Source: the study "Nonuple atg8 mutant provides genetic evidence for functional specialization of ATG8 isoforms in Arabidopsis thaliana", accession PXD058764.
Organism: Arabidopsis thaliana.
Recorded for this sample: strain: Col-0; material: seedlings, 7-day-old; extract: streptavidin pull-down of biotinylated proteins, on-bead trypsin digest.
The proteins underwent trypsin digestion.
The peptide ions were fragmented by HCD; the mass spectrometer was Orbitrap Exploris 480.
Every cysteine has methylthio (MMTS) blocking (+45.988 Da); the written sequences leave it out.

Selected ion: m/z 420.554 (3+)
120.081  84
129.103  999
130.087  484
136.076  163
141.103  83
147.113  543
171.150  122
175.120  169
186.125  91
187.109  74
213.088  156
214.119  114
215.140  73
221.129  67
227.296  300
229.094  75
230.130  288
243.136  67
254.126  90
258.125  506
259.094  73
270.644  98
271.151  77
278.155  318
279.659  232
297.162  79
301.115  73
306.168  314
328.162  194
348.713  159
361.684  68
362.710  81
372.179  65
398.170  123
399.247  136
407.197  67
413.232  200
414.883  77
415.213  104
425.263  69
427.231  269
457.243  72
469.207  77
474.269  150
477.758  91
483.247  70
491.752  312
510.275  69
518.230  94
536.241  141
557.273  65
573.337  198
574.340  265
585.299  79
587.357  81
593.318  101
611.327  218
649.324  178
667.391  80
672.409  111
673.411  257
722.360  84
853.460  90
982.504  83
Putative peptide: NRKPDLEEMK (90%)
Share of listed intensity explained: 46%; Backbone bonds with an ion: 7 of 9
Peaks accounted for: 129.103 (y1-H2O), 147.113 (y1), 130.087 (y1-NH3), 278.155 (y2), 306.168 (b5^2+), 491.752 (b8^2+), 427.231 (b7^2+), 611.327 (b5), 649.324 (y5), 536.241 (y4), 399.247 (b3), 593.318 (b5-H2O), 518.230 (y4-H2O), 254.126 (b2-NH3), 853.460 (b7), 982.504 (b8), 362.710 (b6^2+), 297.162 (b5-H2O^2+), 271.151 (b2), 407.197 (y3), 557.273 (b9^2+), 372.179 (internal LEE)